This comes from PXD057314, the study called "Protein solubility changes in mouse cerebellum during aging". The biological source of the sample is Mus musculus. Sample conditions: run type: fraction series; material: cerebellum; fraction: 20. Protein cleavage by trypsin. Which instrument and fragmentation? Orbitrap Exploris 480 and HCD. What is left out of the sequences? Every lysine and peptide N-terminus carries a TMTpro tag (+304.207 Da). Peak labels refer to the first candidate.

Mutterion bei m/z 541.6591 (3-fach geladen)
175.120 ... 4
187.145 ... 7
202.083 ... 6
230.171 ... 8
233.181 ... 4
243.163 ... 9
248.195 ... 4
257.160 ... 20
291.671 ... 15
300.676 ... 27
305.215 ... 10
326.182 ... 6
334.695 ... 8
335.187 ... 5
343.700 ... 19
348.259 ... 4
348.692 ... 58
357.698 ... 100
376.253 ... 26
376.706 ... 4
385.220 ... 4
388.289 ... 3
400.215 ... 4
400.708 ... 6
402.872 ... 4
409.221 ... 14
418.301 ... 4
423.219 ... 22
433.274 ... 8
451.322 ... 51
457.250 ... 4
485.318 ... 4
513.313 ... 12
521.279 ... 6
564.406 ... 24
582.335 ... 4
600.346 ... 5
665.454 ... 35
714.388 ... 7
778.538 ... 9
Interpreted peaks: 451.322 = y1 +K, 564.406 = y2 +I, 665.454 = y3 +T, 778.538 = y4 +L, 376.253 = b1 +A, 513.313 = b2 +H, 257.160 = b2^2, 600.346 = b3 +S, 300.676 = b3^2, 714.388 = b4 +N, 357.698 = b4^2, 423.219 = b5^2 +M, 582.335 = b3-H2O, 291.671 = b3-H2O^2, 348.692 = b4-H2O^2, 521.279 = b7-H2O^2, 348.259 = a1, 485.318 = a2, 202.083 = internal-SN, 305.215 = cleaved tag
Top candidate: AHSNMLTIK
ID confidence: 99%
PTMs: only the fixed ones; Error: +5.2 ppm; Share of listed intensity explained: 77%; Cleavages seen: 8 of 8; From protein: Autophagy-related protein 2 homolog B (Atg2b, Q80XK6); Order taken from the database: none